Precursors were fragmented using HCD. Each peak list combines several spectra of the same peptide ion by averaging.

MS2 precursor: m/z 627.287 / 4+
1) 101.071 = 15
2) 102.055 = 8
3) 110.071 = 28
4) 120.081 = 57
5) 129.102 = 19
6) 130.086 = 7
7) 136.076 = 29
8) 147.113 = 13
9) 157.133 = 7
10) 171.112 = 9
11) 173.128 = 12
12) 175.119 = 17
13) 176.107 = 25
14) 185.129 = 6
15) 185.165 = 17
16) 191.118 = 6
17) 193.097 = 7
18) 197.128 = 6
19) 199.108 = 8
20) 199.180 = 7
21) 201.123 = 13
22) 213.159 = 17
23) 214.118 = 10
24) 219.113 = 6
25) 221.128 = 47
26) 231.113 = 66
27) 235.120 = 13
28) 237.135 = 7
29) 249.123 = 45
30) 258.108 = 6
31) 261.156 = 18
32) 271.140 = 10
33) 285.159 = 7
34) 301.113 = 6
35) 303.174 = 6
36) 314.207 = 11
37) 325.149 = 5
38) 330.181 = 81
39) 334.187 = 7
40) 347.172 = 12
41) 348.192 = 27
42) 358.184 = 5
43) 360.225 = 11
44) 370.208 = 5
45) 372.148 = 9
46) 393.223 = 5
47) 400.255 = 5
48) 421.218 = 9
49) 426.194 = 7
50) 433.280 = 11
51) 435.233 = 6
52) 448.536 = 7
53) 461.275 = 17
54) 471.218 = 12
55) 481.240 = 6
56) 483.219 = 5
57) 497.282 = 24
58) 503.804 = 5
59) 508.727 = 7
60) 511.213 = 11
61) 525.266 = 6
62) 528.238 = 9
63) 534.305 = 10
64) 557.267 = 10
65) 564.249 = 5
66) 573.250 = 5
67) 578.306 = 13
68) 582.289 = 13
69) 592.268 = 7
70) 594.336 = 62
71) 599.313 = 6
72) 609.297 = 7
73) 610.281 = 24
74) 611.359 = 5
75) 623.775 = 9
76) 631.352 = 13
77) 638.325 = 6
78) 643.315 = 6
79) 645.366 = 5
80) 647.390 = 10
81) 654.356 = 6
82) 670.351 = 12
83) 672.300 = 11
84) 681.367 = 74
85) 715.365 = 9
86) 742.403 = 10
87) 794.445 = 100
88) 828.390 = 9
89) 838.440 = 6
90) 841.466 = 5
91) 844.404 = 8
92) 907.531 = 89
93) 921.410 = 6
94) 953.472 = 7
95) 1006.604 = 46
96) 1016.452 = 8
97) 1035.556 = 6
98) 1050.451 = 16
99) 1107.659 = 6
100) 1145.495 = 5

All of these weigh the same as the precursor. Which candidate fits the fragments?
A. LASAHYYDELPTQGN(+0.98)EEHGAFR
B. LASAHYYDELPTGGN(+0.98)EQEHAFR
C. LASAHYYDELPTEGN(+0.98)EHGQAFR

Candidate C: LASAHYYDELPTEGN(+0.98)EHGQAFR.

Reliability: 99%
Fragment assignments:
| m/z | ion |
|---|---|
| 120.081 | imm. F |
| 136.076 | imm. Y |
| 110.071 | imm. H |
| 175.119 | y1 |
| 1050.451 | b9 |
| 101.071 | imm. Q |
| 578.306 | y5 |
| 471.218 | y8-H2O^2 |
| 672.300 | y12^2 |
| 715.365 | y6 |
| 623.775 | y11^2 |
| 1016.452 | y9 |
| 102.055 | imm. E |
| 844.404 | y7 |
| 157.133 | a2 |
| 448.536 | y12^3 |
| 508.727 | y9^2 |
| 185.129 | b2 |
| 921.410 | b8 |
| 643.315 | b6 |
| 573.250 | y10^2 |
| 1145.495 | y10 |
| 358.184 | y6^2 |
| 393.223 | y3 |
| 564.249 | y10-H2O^2 |